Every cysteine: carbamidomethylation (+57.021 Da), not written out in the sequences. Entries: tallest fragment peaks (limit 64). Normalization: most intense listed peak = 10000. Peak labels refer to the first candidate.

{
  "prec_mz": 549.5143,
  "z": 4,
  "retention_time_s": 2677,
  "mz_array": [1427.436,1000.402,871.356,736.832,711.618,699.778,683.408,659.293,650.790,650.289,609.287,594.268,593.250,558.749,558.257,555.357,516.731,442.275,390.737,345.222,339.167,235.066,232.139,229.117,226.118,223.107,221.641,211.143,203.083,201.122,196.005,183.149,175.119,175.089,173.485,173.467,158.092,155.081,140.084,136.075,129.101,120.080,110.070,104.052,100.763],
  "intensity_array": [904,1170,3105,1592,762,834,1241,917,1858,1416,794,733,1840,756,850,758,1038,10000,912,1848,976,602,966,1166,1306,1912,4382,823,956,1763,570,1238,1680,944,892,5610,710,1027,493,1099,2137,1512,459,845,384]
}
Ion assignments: 104.052 imm(M), 158.092 y1-NH3, 175.119 y1, 221.641 b4++, 226.118 b2-H2O, 442.275 b4, 555.357 b5, 683.408 b6
Sequences that fit:
1. KDVVIQDDDVECTM[+15.9949]VEKR (confidence 60%)
Neutral mass: 2194.028 Da

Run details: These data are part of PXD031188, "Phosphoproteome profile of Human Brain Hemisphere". Derived from Homo sapiens. Sample conditions: material: brain, cerebellar vermis; hemisphere: left; extract: TiO2 phosphopeptide enrichment. The peptides result from digestion with trypsin. The mass spectrometer used was Orbitrap Fusion, with HCD as the fragmentation method.